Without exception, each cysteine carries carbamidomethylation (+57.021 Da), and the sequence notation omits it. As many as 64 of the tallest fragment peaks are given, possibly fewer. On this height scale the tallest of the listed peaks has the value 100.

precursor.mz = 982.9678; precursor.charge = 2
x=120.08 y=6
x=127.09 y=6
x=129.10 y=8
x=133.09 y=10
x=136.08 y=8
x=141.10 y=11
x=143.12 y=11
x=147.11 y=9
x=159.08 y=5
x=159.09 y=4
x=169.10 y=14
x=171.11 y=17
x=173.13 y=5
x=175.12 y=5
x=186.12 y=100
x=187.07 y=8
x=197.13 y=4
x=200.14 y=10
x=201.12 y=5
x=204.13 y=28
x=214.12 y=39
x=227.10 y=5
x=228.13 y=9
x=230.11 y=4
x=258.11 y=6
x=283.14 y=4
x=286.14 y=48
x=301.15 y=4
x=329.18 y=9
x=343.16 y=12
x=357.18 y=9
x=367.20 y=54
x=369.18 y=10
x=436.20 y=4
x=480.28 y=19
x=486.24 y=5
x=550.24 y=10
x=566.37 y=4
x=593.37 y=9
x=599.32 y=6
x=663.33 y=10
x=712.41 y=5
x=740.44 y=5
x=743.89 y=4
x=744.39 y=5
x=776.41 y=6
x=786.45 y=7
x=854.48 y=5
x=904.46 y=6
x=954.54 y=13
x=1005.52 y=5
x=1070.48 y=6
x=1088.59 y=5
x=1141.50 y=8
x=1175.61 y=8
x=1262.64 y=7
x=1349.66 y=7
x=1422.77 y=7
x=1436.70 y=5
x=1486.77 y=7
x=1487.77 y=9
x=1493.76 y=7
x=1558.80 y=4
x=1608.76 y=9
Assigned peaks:
y1 +K: 147.11
y2 +G: 204.13
y3 +Y: 367.20
y4 +I: 480.28
y5 +L: 593.37
y6 +F: 740.44
y7 +N: 854.48
y9 +SF: 1088.59
y10 +S: 1175.61
y11 +S: 1262.64
y12 +S: 1349.66
y13 +S: 1436.70
y15 +N(+0.98)G: 1608.76
b2 +VA: 171.11
b3 +D: 286.14
b4 +A: 357.18
y1-H2O: 129.10
y2-H2O: 186.12
a2: 143.12
a4: 329.18
internal-ADA: 258.11
imm F: 120.08
imm Y: 136.08
Match: VADAN(+0.98)GSSSSSFNFLIYGK - confident
Modifications: deamidation on N5 | Calculated mass: 1963.9163 Da | Precursor mass error: +2.4 ppm | Backbone bonds with an ion: 15 of 18 | Order not shown by the fragments: V1-A2, N5-G6, S11-F12

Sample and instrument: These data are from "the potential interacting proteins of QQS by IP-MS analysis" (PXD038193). Taxonomy: Arabidopsis thaliana. Sample details: material: anthers; time: flower stage 12-15; genotype: wild type; extract: anti-FLAG immunoprecipitation. The enzyme used for digestion was trypsin. Instrument: LTQ; fragmentation: HCD.